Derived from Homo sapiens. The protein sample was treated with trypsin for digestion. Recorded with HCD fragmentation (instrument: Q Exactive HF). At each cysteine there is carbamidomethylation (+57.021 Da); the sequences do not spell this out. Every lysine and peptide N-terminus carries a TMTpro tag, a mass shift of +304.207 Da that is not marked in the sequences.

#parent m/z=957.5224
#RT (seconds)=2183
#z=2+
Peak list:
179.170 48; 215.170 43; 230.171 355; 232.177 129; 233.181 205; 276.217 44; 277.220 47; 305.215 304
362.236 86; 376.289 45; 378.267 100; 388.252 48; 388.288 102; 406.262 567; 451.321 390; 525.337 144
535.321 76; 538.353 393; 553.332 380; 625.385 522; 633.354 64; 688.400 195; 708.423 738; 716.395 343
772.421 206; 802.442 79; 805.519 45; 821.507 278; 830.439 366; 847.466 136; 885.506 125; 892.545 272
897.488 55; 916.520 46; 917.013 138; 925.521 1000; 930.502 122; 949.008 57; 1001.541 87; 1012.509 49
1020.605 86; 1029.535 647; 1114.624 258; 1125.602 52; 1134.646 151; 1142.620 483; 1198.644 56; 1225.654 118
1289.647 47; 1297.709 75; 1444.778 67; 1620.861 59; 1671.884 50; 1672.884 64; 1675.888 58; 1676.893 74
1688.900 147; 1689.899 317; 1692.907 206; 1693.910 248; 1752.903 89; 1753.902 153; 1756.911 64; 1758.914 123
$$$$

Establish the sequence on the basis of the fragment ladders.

With a charge of 2+, the precursor at m/z 957.5224 amounts to 1913.030 Da as a neutral molecule.

In the y series, reading runs from the C-terminus and begins at water plus a proton (19.018):
y1 451.321: +432.303 = K(+304.21)
y2 538.353: +87.032 = S
y3 625.385: +87.032 = S
y4 772.421: +147.036 = M(+15.99)
y5 885.506: +113.085 = L/I
y? 1198.644: +313.138 = unidentified residues
Delta (MH+ - last y): 715.39 = unidentified residues

b fragments, read from the N-terminus, starting with one proton (1.007):
b1 406.262: +405.255 = T with the terminal +304.21
b2 553.332: +147.070 = F
b3 716.395: +163.063 = Y
b4 830.439: +114.044 = N
b6 1029.535: +199.096 = a gap that could be A + Q
b7 1142.620: +113.085 = L/I
b8 1289.647: +147.027 = M(+15.99)
MH+ - H2O - last b ion: 606.38 = unidentified residues

So far the sequence reads TFYN<gap 199.096>LM(+15.99)SSK, with masses in place of the unread parts. Any L could be I.

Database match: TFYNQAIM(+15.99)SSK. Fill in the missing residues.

The gap of 199.096 is QA, calculated 199.096.
Peptide mass: 1913.021 Da (calculated).

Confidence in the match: 99%
Interpreted peaks: whole tag = 305.22, a1 = 378.27, b1 = 406.26, y1 = 451.32, a2 = 525.34, b2-18 = 535.32, y2 = 538.35, b2 = 553.33, y3 = 625.39, a3 = 688.40, y4-64 = 708.42, b3 = 716.40, y4 = 772.42, a4 = 802.44, y5-64 = 821.51, b4 = 830.44, y5 = 885.51, y6-64 = 892.55, precursor-64(2+) = 925.52, precursor-17(2+) = 949.01, a6 = 1001.54, b6-17 = 1012.51, y7-64 = 1020.61, b6 = 1029.54, a7 = 1114.62, b7-17 = 1125.60, y8-64 = 1134.65, b7 = 1142.62, y8 = 1198.64, b8-64 = 1225.65, b8 = 1289.65, y9-64 = 1297.71, y10-64 = 1444.78